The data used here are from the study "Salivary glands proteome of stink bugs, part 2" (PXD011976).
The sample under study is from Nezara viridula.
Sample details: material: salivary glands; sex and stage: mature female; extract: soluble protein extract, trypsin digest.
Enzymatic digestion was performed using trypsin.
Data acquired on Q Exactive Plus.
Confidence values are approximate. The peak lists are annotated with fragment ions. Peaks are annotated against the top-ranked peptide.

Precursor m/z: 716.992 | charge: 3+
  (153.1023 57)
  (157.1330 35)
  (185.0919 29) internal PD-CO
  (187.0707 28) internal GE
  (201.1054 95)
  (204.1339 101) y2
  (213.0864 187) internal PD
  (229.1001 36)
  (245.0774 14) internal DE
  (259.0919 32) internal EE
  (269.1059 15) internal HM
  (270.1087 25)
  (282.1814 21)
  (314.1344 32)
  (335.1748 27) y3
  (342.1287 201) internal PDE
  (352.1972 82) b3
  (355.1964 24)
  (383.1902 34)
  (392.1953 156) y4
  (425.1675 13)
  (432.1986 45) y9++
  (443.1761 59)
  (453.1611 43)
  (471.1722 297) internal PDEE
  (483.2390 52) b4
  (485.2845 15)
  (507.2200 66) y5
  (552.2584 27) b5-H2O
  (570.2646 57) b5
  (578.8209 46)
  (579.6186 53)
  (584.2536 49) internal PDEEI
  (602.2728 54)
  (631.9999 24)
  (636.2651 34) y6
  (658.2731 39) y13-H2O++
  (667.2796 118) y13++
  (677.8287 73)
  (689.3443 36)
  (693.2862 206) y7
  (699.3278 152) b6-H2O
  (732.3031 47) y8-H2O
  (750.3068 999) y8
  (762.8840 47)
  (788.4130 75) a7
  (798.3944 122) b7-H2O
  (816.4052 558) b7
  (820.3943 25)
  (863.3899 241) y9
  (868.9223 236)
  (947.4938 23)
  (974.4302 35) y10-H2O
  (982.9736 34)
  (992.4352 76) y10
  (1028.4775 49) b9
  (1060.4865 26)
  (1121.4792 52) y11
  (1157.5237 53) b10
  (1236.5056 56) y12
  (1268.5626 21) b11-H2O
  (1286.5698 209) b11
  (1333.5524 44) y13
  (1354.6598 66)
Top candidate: TIHMSFVPDEEIGGEDGMGK (prob. 99%)
Mods: none
Calculated mass: 2147.9504 Da
Bond coverage: 15 of 19
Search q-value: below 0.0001
Observed mass: 2147.954 Da
Residues whose order the peaks leave open: T1-H3, F6-V7, G19-K20